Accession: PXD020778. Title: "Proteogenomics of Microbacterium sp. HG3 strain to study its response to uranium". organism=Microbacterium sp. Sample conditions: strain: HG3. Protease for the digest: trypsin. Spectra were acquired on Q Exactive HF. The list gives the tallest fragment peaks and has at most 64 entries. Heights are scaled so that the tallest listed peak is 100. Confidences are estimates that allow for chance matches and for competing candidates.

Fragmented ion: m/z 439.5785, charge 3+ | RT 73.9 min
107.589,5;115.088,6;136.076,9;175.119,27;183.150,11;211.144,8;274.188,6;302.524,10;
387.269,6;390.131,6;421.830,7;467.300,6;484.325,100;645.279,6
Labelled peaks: 175.12 [y1 +R] | 274.19 [y2 +V] | 387.27 [y3 +I] | 484.33 [y4 +P] | 467.30 [y4-NH3] | 390.13 [b3-H2O] | 645.28 [b6-H2O] | 183.15 [internal PI-CO] | 211.14 [internal PI] | 136.08 [immonium Y]
Peptide candidates:
- EYDIAAAVPIVR, very likely
Chemical formula: C60H97N15O18; Precursor mass error: +0.1 ppm; Bonds covered: 4 of 11; Measured neutral mass: 1315.714 Da